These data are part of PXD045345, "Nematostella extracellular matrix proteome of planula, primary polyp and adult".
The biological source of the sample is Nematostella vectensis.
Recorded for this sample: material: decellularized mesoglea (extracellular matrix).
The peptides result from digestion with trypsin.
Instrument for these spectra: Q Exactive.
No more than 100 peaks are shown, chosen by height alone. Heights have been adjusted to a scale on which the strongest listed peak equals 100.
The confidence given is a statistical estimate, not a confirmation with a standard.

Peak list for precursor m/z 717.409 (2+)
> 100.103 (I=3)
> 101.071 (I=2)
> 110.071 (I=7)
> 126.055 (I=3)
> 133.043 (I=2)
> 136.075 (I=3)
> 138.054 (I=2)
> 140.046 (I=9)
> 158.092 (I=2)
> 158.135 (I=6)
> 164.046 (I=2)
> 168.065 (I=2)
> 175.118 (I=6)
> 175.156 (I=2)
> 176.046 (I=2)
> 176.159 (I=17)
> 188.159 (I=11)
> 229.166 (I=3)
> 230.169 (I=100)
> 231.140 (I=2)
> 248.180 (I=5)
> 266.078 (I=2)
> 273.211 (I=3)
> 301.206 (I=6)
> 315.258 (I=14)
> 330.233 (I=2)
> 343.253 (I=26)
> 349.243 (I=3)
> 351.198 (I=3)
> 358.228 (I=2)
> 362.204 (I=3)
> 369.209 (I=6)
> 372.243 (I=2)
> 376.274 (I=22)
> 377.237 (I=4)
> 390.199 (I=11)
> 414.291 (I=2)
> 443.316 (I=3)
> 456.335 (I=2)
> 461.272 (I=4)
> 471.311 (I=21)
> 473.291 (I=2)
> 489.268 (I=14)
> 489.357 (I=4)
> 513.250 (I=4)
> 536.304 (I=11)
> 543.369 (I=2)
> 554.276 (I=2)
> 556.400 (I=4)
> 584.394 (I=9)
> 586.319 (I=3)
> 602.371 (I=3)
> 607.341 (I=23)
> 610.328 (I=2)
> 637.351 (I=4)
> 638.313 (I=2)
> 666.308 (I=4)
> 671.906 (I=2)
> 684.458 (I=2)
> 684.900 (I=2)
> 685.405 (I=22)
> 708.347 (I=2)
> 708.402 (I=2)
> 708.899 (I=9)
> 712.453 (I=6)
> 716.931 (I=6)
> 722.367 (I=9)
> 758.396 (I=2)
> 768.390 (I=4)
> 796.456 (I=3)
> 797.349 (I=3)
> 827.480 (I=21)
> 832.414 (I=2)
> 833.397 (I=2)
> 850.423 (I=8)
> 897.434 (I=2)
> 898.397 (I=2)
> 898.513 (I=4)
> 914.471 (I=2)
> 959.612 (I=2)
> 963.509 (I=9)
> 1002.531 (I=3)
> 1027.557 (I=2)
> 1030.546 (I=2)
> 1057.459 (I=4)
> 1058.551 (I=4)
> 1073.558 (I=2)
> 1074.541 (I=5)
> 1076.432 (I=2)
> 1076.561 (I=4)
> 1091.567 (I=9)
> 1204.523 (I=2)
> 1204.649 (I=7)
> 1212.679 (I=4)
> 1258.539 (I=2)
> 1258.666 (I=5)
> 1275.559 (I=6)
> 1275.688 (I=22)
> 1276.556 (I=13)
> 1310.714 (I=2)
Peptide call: (tmt)-LQLQDAC(cam)K(tmt) [90%]
Calculated mass: 1432.8114 Da
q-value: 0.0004
Protein: Uncharacterized protein (NEMVEDRAFT_v1g242872, A7S4W2)
Protein's organism: Nematostella vectensis
Order not fixed by the main ion series: none
Ion assignments: 101.071 is immonium Q, 133.043 is immonium C(cam), 230.169 is intact tag, 315.258 is a1, 343.253 is b1, 376.274 is y1, 443.316 is a2, 471.311 is b2, 536.304 is y2, 556.400 is a3, 584.394 is b3, 607.341 is y3, 684.458 is a4, 708.402 is p-H2O^2, 708.899 is p-NH3^2, 712.453 is b4, 722.367 is y4, 827.480 is b5, 832.414 is y5-H2O, 833.397 is y5-NH3, 850.423 is y5, 898.513 is b6, 963.509 is y6, 1030.546 is a7, 1058.551 is b7, 1073.558 is y7-H2O, 1074.541 is y7-NH3, 1091.567 is y7